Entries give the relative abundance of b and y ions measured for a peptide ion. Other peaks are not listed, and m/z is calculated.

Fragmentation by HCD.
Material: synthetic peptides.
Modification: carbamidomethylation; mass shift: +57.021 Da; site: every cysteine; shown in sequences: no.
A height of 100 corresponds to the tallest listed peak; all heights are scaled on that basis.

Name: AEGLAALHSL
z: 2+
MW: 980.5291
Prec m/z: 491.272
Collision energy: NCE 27
* [110.0706,6] "imm(H)"
* [132.1019,1] "y1+"
* [201.0870,93] "b2+"
* [219.1339,5] "y2+"
* [258.1085,74] "b3+"
* [306.1792,3] "y6++"
* [356.1928,54] "y3+"
* [362.7213,2] "y7++"
* [371.1925,11] "b4+"
* [391.2320,1] "y8++"
* [442.2296,4] "b5+"
* [455.7533,1] "y9++"
* [469.2769,22] "y4+"
* [513.2667,2] "b6+"
* [540.3140,43] "y5+"
* [611.3511,96] "y6+"
* [724.4352,11] "y7+"
* [781.4567,100] "y8+"
* [910.4993,4] "y9+"

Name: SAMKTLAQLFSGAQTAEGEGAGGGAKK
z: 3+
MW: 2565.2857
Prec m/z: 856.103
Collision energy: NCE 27
* [416.2196,11] "y10++"
* [418.2119,11] "b4+"
* [472.7653,22] "b9++"
* [517.3093,22] "y6+"
* [519.2595,11] "b5+"
* [566.7833,11] "y13++"
* [632.3436,22] "b6+"
* [645.3679,33] "y8+"
* [694.8419,22] "y16++"
* [703.3807,22] "b7+"
* [738.3578,22] "y17++"
* [768.3979,22] "b15++"
* [811.8921,33] "y18++"
* [831.4393,100] "b8+"
* [868.4341,22] "y19++"
* [932.4634,22] "y20++"
* [944.5234,44] "b9+"
* [960.4745,56] "y11+"
* [961.4698,22] "b19++"
* [967.9819,44] "y21++"
* [1024.5240,33] "y22++"
* [1025.4991,22] "b21++"
* [1031.5116,44] "y12+"
* [1075.0479,56] "y23++"
* [1091.5918,22] "b10+"
* [1132.5593,44] "y13+"
* [1139.0953,11] "y24++"
* [1260.6179,22] "y14+"
* [1475.7085,11] "y17+"

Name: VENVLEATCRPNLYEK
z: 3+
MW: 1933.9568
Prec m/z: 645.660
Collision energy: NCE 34
* [147.1128,50] "y1+"
* [229.1183,100] "b2+"
* [276.1554,29] "y2+"
* [343.1612,80] "b3+"
* [439.2187,33] "y3+"
* [442.2296,10] "b4+"
* [460.2534,3] "y7++"
* [540.2687,6] "y8++"
* [552.3028,5] "y4+"
* [590.7926,11] "y9++"
* [626.3112,39] "y10++"
* [635.3165,2] "b11++"
* [690.8325,53] "y11++"
* [747.3745,98] "y12++"
* [763.3985,18] "y6+"
* [796.9087,24] "y13++"
* [853.9302,45] "y14++"
* [918.4515,16] "y15++"
* [919.4996,11] "y7+"
* [1079.5303,13] "y8+"
* [1180.5779,24] "y9+"
* [1251.6150,39] "y10+"
* [1269.6256,3] "b11+"
* [1380.6576,31] "y11+"
* [1493.7417,20] "y12+"

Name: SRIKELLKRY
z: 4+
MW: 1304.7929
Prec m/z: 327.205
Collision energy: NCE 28
* [244.1404,60] "b2+"
* [290.1843,15] "y4++"
* [307.6847,30] "b5++"
* [338.1823,55] "y2+"
* [346.7263,20] "y5++"
* [357.2245,25] "b3+"
* [364.2267,65] "b6++"
* [375.5803,10] "b9+++"
* [406.9276,10] "y9+++"
* [411.2476,30] "y6++"
* [466.2773,100] "y3+"
* [475.2951,25] "y7++"
* [485.3195,25] "b4+"
* [579.3613,40] "y4+"
* [614.3621,20] "b5+"
* [692.4454,10] "y5+"
* [727.4461,10] "b6+"
* [821.4880,10] "y6+"

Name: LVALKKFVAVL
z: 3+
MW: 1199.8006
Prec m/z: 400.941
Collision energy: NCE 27
* [132.1019,100] "y1+"
* [213.1598,68] "b2+"
* [231.1703,13] "y2+"
* [284.1969,20] "b3+"
* [397.2809,1] "b4+"
* [459.3128,4] "y8++"
* [485.8260,11] "b9++"
* [494.8313,44] "y9++"
* [535.3602,4] "b10++"
* [544.3655,29] "y10++"
* [676.4392,2] "y6+"
* [800.5392,4] "b7+"
* [804.5342,4] "y7+"
* [899.6077,4] "b8+"
* [970.6448,5] "b9+"

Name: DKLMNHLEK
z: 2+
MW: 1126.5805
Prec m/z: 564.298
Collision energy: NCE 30
* [147.1128,26] "y1+"
* [244.1292,39] "b2+"
* [276.1554,15] "y2+"
* [357.2133,27] "b3+"
* [370.1814,5] "b6++"
* [389.2395,13] "y3+"
* [426.7234,4] "b7++"
* [442.7366,6] "y7++"
* [488.2537,6] "b4+"
* [491.2448,7] "b8++"
* [506.7841,35] "y8++"
* [526.2984,14] "y4+"
* [640.3413,26] "y5+"
* [739.3556,15] "b6+"
* [771.3818,77] "y6+"
* [852.4396,13] "b7+"
* [884.4658,100] "y7+"
* [981.4822,15] "b8+"

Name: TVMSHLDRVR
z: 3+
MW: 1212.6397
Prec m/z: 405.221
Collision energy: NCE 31
* [175.1190,12] "y1+"
* [201.1234,10] "b2+"
* [215.6479,2] "y3++"
* [274.1874,3] "y2+"
* [398.2328,10] "y6++"
* [430.2885,8] "y3+"
* [441.7488,27] "y7++"
* [507.2691,100] "y8++"
* [545.3154,2] "y4+"
* [556.8033,12] "y9++"
* [658.3995,2] "y5+"

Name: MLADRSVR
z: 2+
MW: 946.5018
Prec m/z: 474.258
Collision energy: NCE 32
* [175.1190,69] "y1+"
* [245.1318,25] "b2+"
* [259.1639,100] "y4++"
* [274.1874,4] "y2+"
* [316.1689,4] "b3+"
* [316.6774,4] "y5++"
* [352.1959,9] "y6++"
* [361.2194,10] "y3+"
* [408.7379,9] "y7++"
* [431.1959,2] "b4+"
* [517.3205,4] "y4+"
* [587.2970,4] "b5+"
* [632.3475,2] "y5+"
* [674.3290,9] "b6+"
* [703.3846,5] "y6+"
* [773.3975,21] "b7+"

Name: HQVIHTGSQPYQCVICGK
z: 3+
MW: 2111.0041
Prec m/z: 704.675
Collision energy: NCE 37
* [147.1128,44] "y1+"
* [204.1343,36] "y2+"
* [266.1248,47] "b2+"
* [308.1717,51] "b5++"
* [358.6956,14] "b6++"
* [364.1649,100] "y3+"
* [365.1932,52] "b3+"
* [387.2063,11] "b7++"
* [430.7223,15] "b8++"
* [477.2490,35] "y4+"
* [478.2773,53] "b4+"
* [494.7516,39] "b9++"
* [615.3362,17] "b5+"
* [736.3480,33] "y6+"
* [864.4066,12] "y7+"
* [988.4959,37] "b9+"
* [1027.4700,15] "y8+"
* [1124.5227,46] "y9+"